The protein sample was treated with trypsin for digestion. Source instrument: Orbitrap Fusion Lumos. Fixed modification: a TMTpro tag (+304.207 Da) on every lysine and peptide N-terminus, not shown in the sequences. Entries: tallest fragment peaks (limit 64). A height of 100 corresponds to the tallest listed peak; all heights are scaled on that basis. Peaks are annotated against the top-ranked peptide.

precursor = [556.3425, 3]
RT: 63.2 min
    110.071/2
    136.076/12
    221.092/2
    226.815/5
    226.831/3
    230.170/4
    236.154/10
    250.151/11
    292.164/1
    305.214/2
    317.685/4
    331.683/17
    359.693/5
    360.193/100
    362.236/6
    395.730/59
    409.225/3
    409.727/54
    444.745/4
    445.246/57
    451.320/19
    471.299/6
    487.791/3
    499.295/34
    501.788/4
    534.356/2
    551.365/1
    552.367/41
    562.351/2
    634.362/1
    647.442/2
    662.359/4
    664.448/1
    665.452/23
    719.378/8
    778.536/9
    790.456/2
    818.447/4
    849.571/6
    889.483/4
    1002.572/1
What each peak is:
y1 +K 451.32
y2 +T 552.37
y3 +L 665.45
y4 +L 778.54
y5 +A 849.57
b1 +G 362.24
b2 +H 499.30
b2(2+) 250.15
b3 +Y 662.36
b3(2+) 331.68
b4 +G 719.38
b4(2+) 360.19
b5 +V 818.45
b5(2+) 409.73
b6 +A 889.48
b6(2+) 445.25
b7 +L 1002.57
b7(2+) 501.79
y2-H2O 534.36
y3-H2O 647.44
a2 471.30
a3 634.36
a5 790.46
int. YG 221.09
imm H 110.07
imm Y 136.08
whole tag 305.21
Peptide: GHYGVALLTK
How sure: high
Competing matches: none
PTMs: only the fixed ones; Matched intensity: 81%; Cleavages seen: 9 of 9; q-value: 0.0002; Precursor neutral mass: 1666.006 Da; Order taken from the database: none